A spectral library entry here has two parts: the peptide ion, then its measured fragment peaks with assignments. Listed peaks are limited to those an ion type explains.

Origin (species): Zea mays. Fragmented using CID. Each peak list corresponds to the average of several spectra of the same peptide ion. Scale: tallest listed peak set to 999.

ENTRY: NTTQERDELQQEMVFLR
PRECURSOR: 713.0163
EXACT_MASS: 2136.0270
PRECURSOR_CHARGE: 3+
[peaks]
m=435.266 i=478 = y3
m=665.372 i=999 = y5
m=707.000 i=385 = precursor-H2O+++
m=736.824 i=500 = b12++
m=794.417 i=636 = y6
m=846.908 i=288 = y13++
m=905.439 i=207 = y7-NH3
m=910.943 i=426 = y14++
m=922.465 i=639 = y7
m=961.462 i=693 = y15++
m=1050.525 i=215 = y8
m=1087.489 i=421 = b9
Chance of being right: 99%

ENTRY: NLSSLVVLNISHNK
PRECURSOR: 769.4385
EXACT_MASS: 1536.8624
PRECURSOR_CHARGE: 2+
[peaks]
m=200.139 i=289 = a2
m=381.186 i=90 = y3-NH3
m=384.178 i=216 = b4-H2O
m=398.206 i=238 = y3
m=402.189 i=108 = b4
m=485.241 i=197 = y4
m=497.264 i=329 = b5-H2O
m=515.275 i=243 = b5
m=586.346 i=88 = a6
m=596.330 i=135 = b6-H2O
m=597.310 i=125 = b6-NH3
m=598.323 i=214 = y5
m=599.318 i=103 = y5 13C
m=614.340 i=401 = b6
m=655.867 i=282 = y12++
m=656.370 i=348 = y12++ 13C
m=696.384 i=139 = b13++
m=712.362 i=451 = y6
m=713.409 i=437 = b7
m=760.423 i=112 = precursor-H2O++
m=760.922 i=119 = precursor-NH3++
m=761.414 i=158 = precursor-NH3++ 13C
m=825.450 i=999 = y7
m=924.515 i=888 = y8
m=1023.589 i=664 = y9
m=1223.699 i=252 = y11
m=1310.722 i=457 = y12
Chance of being right: 99%

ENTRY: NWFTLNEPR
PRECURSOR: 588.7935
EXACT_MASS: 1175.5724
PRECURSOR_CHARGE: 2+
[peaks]
m=249.119 i=56 = y4-H2O++
m=255.138 i=34 = y2-NH3
m=273.126 i=100 = a2
m=284.095 i=35 = b2-NH3
m=301.127 i=63 = b2
m=401.206 i=69 = y3
m=448.194 i=53 = b3
m=498.222 i=50 = y4-NH3
m=515.247 i=132 = y4
m=531.763 i=54 = y8++
m=549.236 i=56 = b4
m=579.779 i=35 = precursor-H2O++
m=580.275 i=56 = precursor-NH3++
m=628.332 i=230 = y5
m=729.377 i=771 = y6
m=858.428 i=61 = y7-H2O
m=876.445 i=999 = y7
Chance of being right: 99%